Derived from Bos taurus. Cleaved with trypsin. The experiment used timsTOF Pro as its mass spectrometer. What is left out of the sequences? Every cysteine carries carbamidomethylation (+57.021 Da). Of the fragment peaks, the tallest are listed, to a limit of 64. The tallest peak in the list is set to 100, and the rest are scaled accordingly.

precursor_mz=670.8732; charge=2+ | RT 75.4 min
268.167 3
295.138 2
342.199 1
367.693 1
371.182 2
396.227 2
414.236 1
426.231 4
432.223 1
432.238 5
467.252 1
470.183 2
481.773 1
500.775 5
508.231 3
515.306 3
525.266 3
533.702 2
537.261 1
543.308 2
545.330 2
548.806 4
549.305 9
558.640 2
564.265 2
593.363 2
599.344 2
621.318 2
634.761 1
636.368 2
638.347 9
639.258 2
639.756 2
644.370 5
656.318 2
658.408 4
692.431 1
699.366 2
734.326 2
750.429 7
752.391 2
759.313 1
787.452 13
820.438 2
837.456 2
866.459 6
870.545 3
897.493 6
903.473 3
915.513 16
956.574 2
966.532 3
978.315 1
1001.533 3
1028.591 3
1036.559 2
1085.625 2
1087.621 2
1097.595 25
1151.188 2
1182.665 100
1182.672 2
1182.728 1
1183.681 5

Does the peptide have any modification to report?
No, nothing to report.

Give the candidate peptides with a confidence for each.
SAPGIQELLDVAK (near certain, 99%)

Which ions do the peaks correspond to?
y_8 915.51; y_7 787.45; internal PGIQEL 638.35; y_8-H2O 897.49; y_4 432.24; y_6 658.41; b_5 426.23; internal PGIQE 525.27; y_9 1028.59; y_10 1085.63; y_10(2+) 543.31; y_5 545.33; y_11 1182.67; b_4-H2O 295.14; b_6-NH3 537.26; internal LLD 342.20; y_4-H2O 414.24

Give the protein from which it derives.
nucleoside diphosphate phosphatase (ENTPD6, A0A3Q1LYA9), residues 124 to 136.

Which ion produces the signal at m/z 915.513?
It is y_8 at m/z 915.513: the last 8 residues (QELLDVAK), charge 1+.